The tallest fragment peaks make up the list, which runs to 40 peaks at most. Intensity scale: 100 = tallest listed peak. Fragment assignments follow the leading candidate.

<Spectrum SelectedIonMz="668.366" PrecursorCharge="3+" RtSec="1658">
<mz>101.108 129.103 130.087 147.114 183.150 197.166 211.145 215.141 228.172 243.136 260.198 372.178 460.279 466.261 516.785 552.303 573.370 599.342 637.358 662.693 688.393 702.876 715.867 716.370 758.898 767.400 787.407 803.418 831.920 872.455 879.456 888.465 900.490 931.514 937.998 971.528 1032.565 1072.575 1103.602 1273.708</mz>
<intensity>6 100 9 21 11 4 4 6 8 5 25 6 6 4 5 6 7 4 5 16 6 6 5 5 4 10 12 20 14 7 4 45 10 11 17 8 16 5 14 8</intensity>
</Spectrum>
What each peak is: y1 +K = 147.114, y2 +L = 260.198, y4 +AE = 460.279, y6 +DI = 688.393, y7 +D = 803.418, y8 +K = 931.514, y8^2 = 466.261, y9 +T = 1032.565, y9^2 = 516.785, y10 +A = 1103.602, y10^2 = 552.303, y12 +GL = 1273.708, y12^2 = 637.358, y13^2 +M = 702.876, y14^2 +E = 767.400, y15^2 +E = 831.920, y16^2 +L = 888.465, y17^2 +V = 937.998, b2 +KV = 228.172, b5 +LEE = 599.342, b7 +MG = 787.407, b8 +L = 900.490, b9 +A = 971.528, b10 +T = 1072.575, b13^2 +KDD = 715.867, b16^2 +IAE = 872.455, y1-H2O = 129.103, y1-NH3 = 130.087, y16-H2O^2 = 879.456, b2-NH3 = 211.145, a1 = 101.108, p-NH3^3 = 662.693, internal-LE-CO = 215.141, internal-LE = 243.136, internal-LEE = 372.178, b13^2+i = 716.370
Hits:
1) KVLEEMGLATKDDIAELK (0.99)
Elemental formula: C87H151N21O30S; Monoisotopic mass: 2002.0656 Da; Share of listed intensity explained: 95%; Cleavages seen: 16 of 17; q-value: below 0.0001; Residues whose order the peaks leave open: A15-E16

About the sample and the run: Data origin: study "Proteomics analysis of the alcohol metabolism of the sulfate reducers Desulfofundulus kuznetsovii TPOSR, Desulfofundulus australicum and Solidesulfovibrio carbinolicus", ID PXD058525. The sample: material: cells; genotype: wild type; treatment: electron donor: methanol; dose: 20 mM; medium: sulfate basal medium with cobalt and vitamin B12; time: mid-exponential phase. The peptides come from proteins digested with trypsin. Instrument: Orbitrap Exploris 480, HCD.